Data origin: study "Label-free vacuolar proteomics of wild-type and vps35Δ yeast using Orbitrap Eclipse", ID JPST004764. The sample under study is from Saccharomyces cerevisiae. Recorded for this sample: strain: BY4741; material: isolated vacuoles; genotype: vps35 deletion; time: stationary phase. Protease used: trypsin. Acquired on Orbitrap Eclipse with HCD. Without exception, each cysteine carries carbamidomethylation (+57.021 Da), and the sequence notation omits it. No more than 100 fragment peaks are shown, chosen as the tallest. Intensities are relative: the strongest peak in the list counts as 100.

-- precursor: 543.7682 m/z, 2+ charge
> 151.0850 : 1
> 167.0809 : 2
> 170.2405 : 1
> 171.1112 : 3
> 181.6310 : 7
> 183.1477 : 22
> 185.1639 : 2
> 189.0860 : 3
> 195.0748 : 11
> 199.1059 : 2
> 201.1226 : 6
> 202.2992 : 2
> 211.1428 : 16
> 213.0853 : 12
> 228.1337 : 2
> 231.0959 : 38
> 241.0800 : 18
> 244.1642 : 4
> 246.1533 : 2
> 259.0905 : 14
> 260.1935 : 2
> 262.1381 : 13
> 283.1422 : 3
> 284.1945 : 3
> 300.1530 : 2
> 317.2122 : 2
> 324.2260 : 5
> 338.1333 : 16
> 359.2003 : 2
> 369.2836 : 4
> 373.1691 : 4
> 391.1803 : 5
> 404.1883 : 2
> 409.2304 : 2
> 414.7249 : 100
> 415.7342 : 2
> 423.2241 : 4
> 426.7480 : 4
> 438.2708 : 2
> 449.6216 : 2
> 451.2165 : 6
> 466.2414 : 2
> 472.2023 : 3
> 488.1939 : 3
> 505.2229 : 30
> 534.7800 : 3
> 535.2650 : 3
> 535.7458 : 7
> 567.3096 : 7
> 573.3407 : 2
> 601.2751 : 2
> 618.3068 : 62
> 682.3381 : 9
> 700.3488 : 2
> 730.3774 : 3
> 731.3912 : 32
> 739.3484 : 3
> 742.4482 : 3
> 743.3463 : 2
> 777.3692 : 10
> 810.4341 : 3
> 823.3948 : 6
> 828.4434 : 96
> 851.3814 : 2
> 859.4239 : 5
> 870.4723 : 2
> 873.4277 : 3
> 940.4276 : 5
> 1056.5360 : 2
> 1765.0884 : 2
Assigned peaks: y(2) (262.1381), y(3) (391.1803), y(4) (505.2229), y(5) (618.3068), y(6) (731.3912), y(7) (828.4434), y(7)^2 (414.7249), b(2) (259.0905), b(8) (940.4276), y(3)-18 (373.1691), y(4)-17 (488.1939), y(5)-17 (601.2751), y(7)-18 (810.4341), b(2)-18 (241.0800), b(3)-18 (338.1333), b(4)-18 (451.2165), a(2) (231.0959), PL-28 internal (183.1477), PL internal (211.1428), LN internal (228.1337), PLL internal (324.2260), PLLN internal (438.2708), LNED internal (472.2023), PLLNE internal (567.3096), PLLNED internal (682.3381)
Likeliest peptide: EEPLLNEDK
Match confidence: 99%
Formula: C46H75N11O19
Monoisotopic mass: 1085.5241 Da
Precursor error: -2.0 ppm
Explained intensity: 77%
Bonds covered: 7 of 8
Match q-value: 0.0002
Source protein: Ribonucleoside-diphosphate reductase small chain 1 (RNR2, P09938)
Species: Saccharomyces cerevisiae
Precursor neutral mass: 1085.522 Da